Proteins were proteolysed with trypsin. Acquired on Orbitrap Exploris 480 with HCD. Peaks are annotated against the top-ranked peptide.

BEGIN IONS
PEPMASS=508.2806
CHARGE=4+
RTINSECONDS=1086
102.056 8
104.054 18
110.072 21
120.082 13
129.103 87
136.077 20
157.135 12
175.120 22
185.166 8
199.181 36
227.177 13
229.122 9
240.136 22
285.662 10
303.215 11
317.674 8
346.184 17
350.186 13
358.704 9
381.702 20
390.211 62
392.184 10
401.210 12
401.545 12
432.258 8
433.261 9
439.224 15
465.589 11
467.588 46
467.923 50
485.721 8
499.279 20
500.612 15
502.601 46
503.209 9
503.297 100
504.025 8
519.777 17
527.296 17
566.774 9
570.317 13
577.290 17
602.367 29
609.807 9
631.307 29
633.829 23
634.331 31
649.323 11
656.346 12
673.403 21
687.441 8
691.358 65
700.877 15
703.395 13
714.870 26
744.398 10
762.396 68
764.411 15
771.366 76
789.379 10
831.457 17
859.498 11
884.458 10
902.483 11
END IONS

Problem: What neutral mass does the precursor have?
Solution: Neutral mass: 2029.093 Da; formula: (m/z − 1.00728) × 4.

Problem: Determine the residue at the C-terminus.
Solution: Arginine, symbol R.

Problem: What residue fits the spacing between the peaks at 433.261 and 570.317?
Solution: Here the gap is 137.056, a match for histidine (H) with its residue mass of 137.059.

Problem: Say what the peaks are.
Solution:
- 175.120: y(1)
- 390.211: y(4)
- 503.297: y(5)
- 602.367: y(6)
- 433.261: b(3)
- 570.317: b(4)
- 285.662: b(4)^2+
- 350.186: b(5)^2+
- 609.807: b(11)^2+
- 439.224: b(12)^3+
- 714.870: b(13)^2+
- 764.411: b(14)^2+
- 649.323: b(12)-H2O^2+
- 504.025: prec-NH3^4+
- 102.056: imm. E
- 110.072: imm. H
- 136.077: imm. Y

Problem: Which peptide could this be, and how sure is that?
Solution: {"RYLHEGGYKGGPIVIGSAR": "99%"}

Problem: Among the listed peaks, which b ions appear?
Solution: b3, b4, b5, b11, b12, b13 and b14.

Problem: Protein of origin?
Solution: FAD-dependent pyridine nucleotide-disulfide oxidoreductase (DEACI_0789, A0A8S0WHM5), residues 148 to 166.

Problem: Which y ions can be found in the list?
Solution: y1, y4, y5 and y6.